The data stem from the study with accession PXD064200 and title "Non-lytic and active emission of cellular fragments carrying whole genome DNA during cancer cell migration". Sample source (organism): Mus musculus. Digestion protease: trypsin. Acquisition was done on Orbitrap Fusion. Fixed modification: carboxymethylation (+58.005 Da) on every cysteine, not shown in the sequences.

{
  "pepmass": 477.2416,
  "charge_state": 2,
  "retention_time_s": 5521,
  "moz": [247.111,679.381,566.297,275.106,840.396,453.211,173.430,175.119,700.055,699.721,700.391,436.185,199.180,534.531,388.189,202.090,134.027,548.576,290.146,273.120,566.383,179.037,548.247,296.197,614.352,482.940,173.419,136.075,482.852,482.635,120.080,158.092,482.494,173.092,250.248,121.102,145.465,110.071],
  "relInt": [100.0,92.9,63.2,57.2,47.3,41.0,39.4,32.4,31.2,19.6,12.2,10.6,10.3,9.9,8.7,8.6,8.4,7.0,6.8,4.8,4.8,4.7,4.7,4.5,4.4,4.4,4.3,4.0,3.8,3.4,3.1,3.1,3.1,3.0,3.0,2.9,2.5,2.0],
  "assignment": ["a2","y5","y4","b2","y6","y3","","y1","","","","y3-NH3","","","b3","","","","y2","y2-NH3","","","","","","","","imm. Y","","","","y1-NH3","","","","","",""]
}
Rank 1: LCILYDR
Conf.: high, 99%
Close rivals: none
PTMs: only the fixed ones
Calculated mass: 952.4688 Da
Intensity explained: 70%
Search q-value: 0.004
Protein: Alpha-1-antiproteinase (SERPINA1, P34955)
Taxon: Bos taurus
Specificity: one end was not made by the enzyme
Order taken from the database: none